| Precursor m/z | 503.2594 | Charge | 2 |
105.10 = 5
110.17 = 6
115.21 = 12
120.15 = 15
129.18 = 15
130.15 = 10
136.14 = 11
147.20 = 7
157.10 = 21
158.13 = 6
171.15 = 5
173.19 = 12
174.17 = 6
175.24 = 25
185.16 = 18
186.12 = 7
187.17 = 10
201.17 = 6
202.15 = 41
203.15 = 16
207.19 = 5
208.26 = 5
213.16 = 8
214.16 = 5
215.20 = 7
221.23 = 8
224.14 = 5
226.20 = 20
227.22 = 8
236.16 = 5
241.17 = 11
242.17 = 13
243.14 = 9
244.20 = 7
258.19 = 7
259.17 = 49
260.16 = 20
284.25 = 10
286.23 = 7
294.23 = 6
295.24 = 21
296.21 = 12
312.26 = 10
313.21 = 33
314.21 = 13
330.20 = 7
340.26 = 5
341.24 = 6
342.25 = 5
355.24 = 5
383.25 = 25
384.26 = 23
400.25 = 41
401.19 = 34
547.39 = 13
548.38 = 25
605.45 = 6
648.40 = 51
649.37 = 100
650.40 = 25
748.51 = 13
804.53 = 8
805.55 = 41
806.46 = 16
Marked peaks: 157.10 (y(1)-H2O), 175.24 (y(1)), 185.16 (b(2)-NH3), 202.15 (b(2)), 286.23 (y(2)-NH3), 804.53 (y(6))
Interpretation: NSWSEVKR
Posterior probability: 40%
Other contenders: something unlisted (60%)
Observed mass: 1004.504 Da

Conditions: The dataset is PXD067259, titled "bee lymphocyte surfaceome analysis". Sample origin: Apis mellifera. Hemolymph hemocytes pelleted, washed with EDTA-DPBS or EDTA-ABC, cell-surface shaving with trypsin 1 h at 37°C, supernatant further digested 16 h, Omix tip cleanup; nano LC (uPAC column) on Orbitrap Exploris 240, 60 min DDA shotgun. Recorded for this sample: material: hemocytes; extract: cell-surface tryptic shaving peptides. The enzyme used for digestion was trypsin. Spectra were recorded on Orbitrap Exploris 240 using HCD fragmentation. Fragment tolerance: 0.5 m/z.